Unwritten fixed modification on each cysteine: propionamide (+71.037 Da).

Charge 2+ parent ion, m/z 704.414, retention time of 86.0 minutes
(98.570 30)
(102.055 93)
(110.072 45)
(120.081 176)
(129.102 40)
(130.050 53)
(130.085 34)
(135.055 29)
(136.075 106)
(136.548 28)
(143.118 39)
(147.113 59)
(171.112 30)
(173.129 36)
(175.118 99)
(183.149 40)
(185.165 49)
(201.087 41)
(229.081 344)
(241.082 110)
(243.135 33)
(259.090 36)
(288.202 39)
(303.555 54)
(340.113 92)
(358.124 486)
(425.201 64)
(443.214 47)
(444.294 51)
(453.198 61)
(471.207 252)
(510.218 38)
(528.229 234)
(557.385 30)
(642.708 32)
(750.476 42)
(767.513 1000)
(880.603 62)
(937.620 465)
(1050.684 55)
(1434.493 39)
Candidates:
1) [+27.9949]-AEELGLPILGVLR - 85%
2) something unlisted - 15%
Mods: formylation on the N-terminus | Source protein: Acetyl-CoA acyltransferase 1 (ACAA1, Q3ZC41) | Position in protein: 293-305 | Residues the ladder does not order: A1-E2, P7-L9, G10-V11
Fragment annotation:
(98.570 30) <?>
(102.055 93) <imm(E)>
(110.072 45) <?>
(120.081 176) <?>
(129.102 40) <?>
(130.050 53) <?>
(130.085 34) <?>
(135.055 29) <?>
(136.075 106) <?>
(136.548 28) <?>
(143.118 39) <internal-LG-CO>
(147.113 59) <?>
(171.112 30) <internal-LG>
(173.129 36) <?>
(175.118 99) <y1+>
(183.149 40) <?>
(185.165 49) <?>
(201.087 41) <a2+>
(229.081 344) <b2+>
(241.082 110) <internal-EE-H2O>
(243.135 33) <internal-EL>
(259.090 36) <internal-EE>
(288.202 39) <y2+>
(303.555 54) <?>
(340.113 92) <b3-H2O+>
(358.124 486) <b3+>
(425.201 64) <?>
(443.214 47) <a4+>
(444.294 51) <y4+>
(453.198 61) <b4-H2O+>
(471.207 252) <b4+>
(510.218 38) <b5-H2O+>
(528.229 234) <b5+>
(557.385 30) <?>
(642.708 32) <?>
(750.476 42) <?>
(767.513 1000) <y7+>
(880.603 62) <y8+>
(937.620 465) <y9+>
(1050.684 55) <?>
(1434.493 39) <?>

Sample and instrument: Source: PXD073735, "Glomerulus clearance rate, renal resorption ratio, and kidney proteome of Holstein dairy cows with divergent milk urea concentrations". This sample is of Bos taurus origin. Digestion protease: trypsin. Analysis was carried out on Q Exactive HF.